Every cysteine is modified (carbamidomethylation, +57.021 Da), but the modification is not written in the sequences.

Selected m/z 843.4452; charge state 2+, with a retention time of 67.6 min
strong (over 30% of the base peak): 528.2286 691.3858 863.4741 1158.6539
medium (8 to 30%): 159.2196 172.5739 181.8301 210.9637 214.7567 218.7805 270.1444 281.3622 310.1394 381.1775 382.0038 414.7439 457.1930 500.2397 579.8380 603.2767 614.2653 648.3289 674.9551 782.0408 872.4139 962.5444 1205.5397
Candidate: APTEEPVVTAPPAAHAK
Posterior probability: 0.90
PTMs: none; Bonds covered: 5 of 16; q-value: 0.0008; Protein match: Angiomotin-like protein 2 (AMOTL2, Q9Y2J4); Location: 704-720; Protein's organism: Homo sapiens; Residues whose order the peaks leave open: A1-T3, P6-V7, T9-A10, P11-K17
Interpreted peaks:
y7	691.3858
y9	863.4741
y10	962.5444
y12	1158.6539
y12++	579.8380
b3	270.1444
b5	528.2286
b4-H2O	381.1775
PTEE internal	457.1930

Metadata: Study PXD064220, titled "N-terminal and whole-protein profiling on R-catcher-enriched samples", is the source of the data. The biological material was derived from Homo sapiens. Experimental condition: material: cell line lysate, R-catcher-enriched proteins; treatment: R-catcher pull-down (N-terminal arginylation binder); extract: whole-protein tryptic digest, high-pH RPLC fractionated; fraction: high-pH fraction 01. Cleaved with trypsin. MS2 spectra: HCD, acquired on Q Exactive.